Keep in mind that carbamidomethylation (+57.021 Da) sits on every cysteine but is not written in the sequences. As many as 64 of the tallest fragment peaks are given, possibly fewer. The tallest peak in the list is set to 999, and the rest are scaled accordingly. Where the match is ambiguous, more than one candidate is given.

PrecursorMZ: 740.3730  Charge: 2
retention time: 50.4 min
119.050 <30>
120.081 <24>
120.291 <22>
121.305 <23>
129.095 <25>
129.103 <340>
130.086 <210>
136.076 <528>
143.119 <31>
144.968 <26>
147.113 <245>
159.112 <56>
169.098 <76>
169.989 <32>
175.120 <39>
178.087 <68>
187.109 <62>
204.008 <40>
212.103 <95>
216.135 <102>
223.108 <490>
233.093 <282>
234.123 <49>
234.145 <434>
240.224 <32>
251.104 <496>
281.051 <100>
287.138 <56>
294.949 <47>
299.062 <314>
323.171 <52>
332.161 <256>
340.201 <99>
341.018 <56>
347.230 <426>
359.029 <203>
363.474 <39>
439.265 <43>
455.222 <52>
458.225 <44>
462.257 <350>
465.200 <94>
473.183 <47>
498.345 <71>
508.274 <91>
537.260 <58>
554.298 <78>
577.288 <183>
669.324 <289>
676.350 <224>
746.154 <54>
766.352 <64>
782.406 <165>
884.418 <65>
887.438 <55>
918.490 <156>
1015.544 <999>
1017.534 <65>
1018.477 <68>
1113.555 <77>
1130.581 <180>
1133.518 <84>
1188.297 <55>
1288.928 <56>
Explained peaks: {"y1+ +K": 147.113, "y2+ +S": 234.145, "y3+ +L": 347.230, "y4+ +D": 462.257, "y5+ +D": 577.288, "y6+ +V": 676.350, "y8+ +NK": 918.490, "y9+ +P": 1015.544, "y9++": 508.274, "y10+ +N(deam)": 1130.581, "b2+ +YS": 251.104, "b4+ +VN(deam)": 465.200, "b9+": 1018.477, "b10+ +D": 1133.518, "y1-H2O+": 129.103, "y1-NH3+": 130.086, "y2-H2O+": 216.135, "y10-NH3+": 1113.555, "b2-H2O+": 233.093, "b3-H2O+": 332.161, "a2+": 223.108, "int. SV-CO": 159.112, "int. SV-H2O": 169.098, "int. SV": 187.109, "int. PN": 212.103, "int. PNK": 340.201, "int. PNKV": 439.265, "int. KVDD": 458.225, "int. PNKVD": 554.298, "int. PNKVDD": 669.324, "Imm-Y": 136.076}
Best match: YSVN(deam)PNKVDDLSK [99%]
Molecular formula: C64H102N16O24
Monoisotopic mass: 1478.7253 Da
Error: +4.2 ppm
Intensity explained: 77%
From protein: Gastrokine-1 (GKN1, Q9NS71)
Position in protein: 121-133
Stretches of unproven order: Y1-S2, N6-K7

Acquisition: Sample from Homo sapiens. Fragmentation mode: HCD.